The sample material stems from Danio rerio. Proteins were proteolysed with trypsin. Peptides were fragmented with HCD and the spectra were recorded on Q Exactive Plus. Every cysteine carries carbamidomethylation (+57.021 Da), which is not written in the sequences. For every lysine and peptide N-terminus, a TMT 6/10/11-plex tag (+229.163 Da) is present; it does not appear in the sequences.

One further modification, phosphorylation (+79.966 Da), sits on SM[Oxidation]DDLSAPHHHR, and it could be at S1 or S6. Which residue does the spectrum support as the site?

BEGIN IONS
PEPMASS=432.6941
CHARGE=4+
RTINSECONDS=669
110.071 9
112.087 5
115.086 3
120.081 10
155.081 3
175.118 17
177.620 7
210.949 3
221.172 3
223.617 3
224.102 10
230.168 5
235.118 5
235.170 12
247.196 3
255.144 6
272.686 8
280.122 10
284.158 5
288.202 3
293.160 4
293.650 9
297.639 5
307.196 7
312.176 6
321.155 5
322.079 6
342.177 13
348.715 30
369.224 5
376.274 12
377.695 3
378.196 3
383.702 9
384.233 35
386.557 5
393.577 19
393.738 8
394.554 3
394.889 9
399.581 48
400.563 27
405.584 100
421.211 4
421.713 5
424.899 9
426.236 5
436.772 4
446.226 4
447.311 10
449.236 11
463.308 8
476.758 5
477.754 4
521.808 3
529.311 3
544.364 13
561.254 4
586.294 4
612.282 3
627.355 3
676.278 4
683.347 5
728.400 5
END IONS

Site: S1. Peptide: S[Phospho]M[Oxidation]DDLSAPHHHR. S1 accounts for y7++ at 421.211 and y8++ at 477.754, which S6 cannot do.

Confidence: very high
Assigned peaks:
- imm. H, 110.071
- imm. R-NH3, 112.087
- y1, 175.118
- tag ion, 230.168
- y4++, 293.650
- y2, 312.176
- y5++, 342.177
- y6++, 377.695
- y7++, 421.211
- y7++ iso1, 421.713
- b2-H3PO4, 446.226
- y3, 449.236
- y8++, 477.754
- b3-H3PO4, 561.254
- y4, 586.294
- b4-H3PO4, 676.278
- y5, 683.347